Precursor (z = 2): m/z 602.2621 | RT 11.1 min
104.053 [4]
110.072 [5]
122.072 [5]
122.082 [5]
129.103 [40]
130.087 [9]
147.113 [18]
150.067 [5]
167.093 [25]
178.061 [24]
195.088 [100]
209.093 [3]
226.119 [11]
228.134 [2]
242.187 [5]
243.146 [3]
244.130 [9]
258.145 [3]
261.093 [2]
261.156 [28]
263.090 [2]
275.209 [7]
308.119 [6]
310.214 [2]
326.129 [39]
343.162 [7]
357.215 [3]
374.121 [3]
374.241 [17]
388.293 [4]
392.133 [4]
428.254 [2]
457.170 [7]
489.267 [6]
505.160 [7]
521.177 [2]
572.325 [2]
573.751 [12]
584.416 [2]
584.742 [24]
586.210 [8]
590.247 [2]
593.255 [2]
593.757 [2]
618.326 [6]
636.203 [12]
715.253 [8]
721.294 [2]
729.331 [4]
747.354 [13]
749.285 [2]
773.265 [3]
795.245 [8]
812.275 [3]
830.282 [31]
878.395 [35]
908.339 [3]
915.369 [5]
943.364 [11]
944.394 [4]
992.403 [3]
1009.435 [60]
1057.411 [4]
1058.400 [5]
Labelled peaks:
| m/z | ion |
|---|---|
| 147.113 | y1 +K |
| 261.156 | y2 +N |
| 374.241 | y3 +I |
| 489.267 | y4 +D |
| 747.354 | y6 +EE |
| 878.395 | y7 +M |
| 1009.435 | y8 +M |
| 573.751 | y9++ +H |
| 195.088 | b2 +GH |
| 326.129 | b3 +M |
| 457.170 | b4 +M |
| 586.210 | b5 +E |
| 715.253 | b6 +E |
| 830.282 | b7 +D |
| 943.364 | b8 +I |
| 1057.411 | b9 +N |
| 129.103 | y1-H2O |
| 130.087 | y1-NH3 |
| 243.146 | y2-H2O |
| 244.130 | y2-NH3 |
| 357.215 | y3-NH3 |
| 992.403 | y8-NH3 |
| 308.119 | b3-H2O |
| 812.275 | b7-H2O |
| 167.093 | a2 |
| 915.369 | a8 |
| 593.255 | precursor-H2O++ |
| 228.134 | internal IN |
| 261.093 | internal ME |
| 263.090 | internal MM |
| 343.162 | internal DIN |
| 374.121 | internal EED |
| 392.133 | internal MME |
| 505.160 | internal MEED |
| 521.177 | internal MMEE |
| 104.053 | immonium M |
| 110.072 | immonium H |
| 593.757 | precursor-H2O++ M+1 |
Proposed sequence: GHMMEEDINK
Est. probability: 99%
Chemical formula: C48H78N14O18S2 | Calculated monoisotopic mass: 1202.5060 Da | Intensity explained: 78% | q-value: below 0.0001 | Protein: MIP18 family-like domain-containing protein (MMP1615, Q6LWU1) | Organism: Methanococcus maripaludis | Residues the ladder does not order: none

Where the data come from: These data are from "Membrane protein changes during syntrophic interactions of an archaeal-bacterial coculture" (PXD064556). Species listed for the study: Nitratidesulfovibrio vulgaris str. Hildenborough and Methanococcus maripaludis S2. Sample details: treatment: monoculture; material: whole cells; medium: CCMA medium, anaerobic, 37 °C; time: stationary phase. Enzymatic digestion was performed using trypsin. These are HCD spectra acquired on Orbitrap Exploris 480.